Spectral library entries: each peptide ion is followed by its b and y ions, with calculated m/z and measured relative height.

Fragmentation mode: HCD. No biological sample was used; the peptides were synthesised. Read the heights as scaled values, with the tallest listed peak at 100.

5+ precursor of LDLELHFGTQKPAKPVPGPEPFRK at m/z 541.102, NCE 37
547.335; 100 = y4
464.256; 51 = y8(2+)
229.118; 42 = b2
927.505; 41 = y8
830.452; 26 = y7
387.219; 20 = y6(2+)
773.430; 18 = y6
1123.626; 17 = y10
274.171; 15 = y4(2+)
676.378; 14 = y5
710.409; 11 = y13(2+)
415.730; 9 = y7(2+)
450.282; 8 = y3
147.113; 4 = y1
626.364; 4 = y11(2+)
471.245; 4 = b4
1026.573; 3 = y9
342.202; 2 = b3
706.725; 2 = y19(3+)
721.388; 2 = b6
473.942; 2 = y13(3+)
1419.811; 2 = y13
303.214; 2 = y2
787.434; 2 = y21(3+)
917.520; 2 = y17(2+)
868.456; 2 = b7
751.407; 1 = b21(3+)
744.420; 1 = y20(3+)
925.478; 1 = b8
991.055; 1 = y18(2+)
513.790; 1 = y9(2+)
838.462; 1 = b15(2+)
661.039; 1 = y18(3+)

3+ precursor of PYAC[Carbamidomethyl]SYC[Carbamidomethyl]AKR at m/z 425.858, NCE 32
534.282; 100 = y4
784.377; 97 = y6
472.707; 59 = y7(2+)
175.119; 53 = y1
697.345; 51 = y5
374.251; 50 = y3
944.408; 42 = y7
508.226; 39 = y8(2+)
261.123; 24 = b2
589.758; 20 = y9(2+)
332.160; 16 = b3
303.214; 16 = y2
1015.445; 15 = y8
349.176; 13 = y5(2+)
392.692; 11 = y6(2+)
492.191; 10 = b4
267.644; 10 = y4(2+)
579.223; 8 = b5
551.228; 3 = b9(2+)
187.629; 2 = y3(2+)
742.286; 1 = b6

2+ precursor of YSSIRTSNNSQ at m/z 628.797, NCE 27
147.076; 100 = y1
234.108; 76 = y2
1006.491; 58 = y9
251.103; 58 = b2
1110.517; 50 = b10
1023.485; 49 = b9
607.320; 45 = b5
555.762; 35 = b10(2+)
806.375; 35 = y7
1093.523; 34 = y10
547.265; 25 = y10(2+)
909.442; 24 = b8
650.274; 19 = y6
512.246; 16 = b9(2+)
795.400; 15 = b7
919.459; 14 = y8
503.749; 13 = y9(2+)
708.367; 11 = b6
348.151; 11 = y3
338.135; 10 = b3
462.194; 7 = y4
549.226; 6 = y5
451.219; 3 = b4
455.225; 2 = b8(2+)
460.233; 1 = y8(2+)

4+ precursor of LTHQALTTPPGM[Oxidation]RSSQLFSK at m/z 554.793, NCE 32
675.845; 100 = y12(2+)
627.319; 93 = y11(2+)
450.899; 55 = y12(3+)
551.294; 32 = b5
664.378; 18 = b6
234.145; 17 = y2
726.369; 16 = y13(2+)
480.257; 13 = b4
147.113; 11 = y1
381.213; 9 = y3
776.893; 8 = y14(2+)
578.793; 8 = y10(2+)
765.425; 8 = b7
418.548; 7 = y11(3+)
352.198; 7 = b3
550.282; 5 = y9(2+)
215.139; 5 = b2
866.473; 4 = b8
276.150; 4 = b5(2+)
518.264; 3 = y14(3+)
494.297; 3 = y4
332.692; 3 = b6(2+)
383.216; 2 = b7(2+)
1253.631; 2 = y11

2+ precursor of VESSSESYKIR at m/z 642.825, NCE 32
1056.532; 100 = y9
229.118; 52 = b2
528.770; 47 = y9(2+)
882.468; 37 = y7
666.393; 34 = y5
175.119; 32 = y1
969.500; 27 = y8
593.291; 26 = y10(2+)
795.436; 17 = y6
485.254; 14 = y8(2+)
1185.575; 12 = y10
288.203; 9 = y2
441.738; 9 = y7(2+)
1110.531; 8 = b10
579.361; 7 = y4
416.298; 7 = y3
316.150; 6 = b3
333.700; 3 = y5(2+)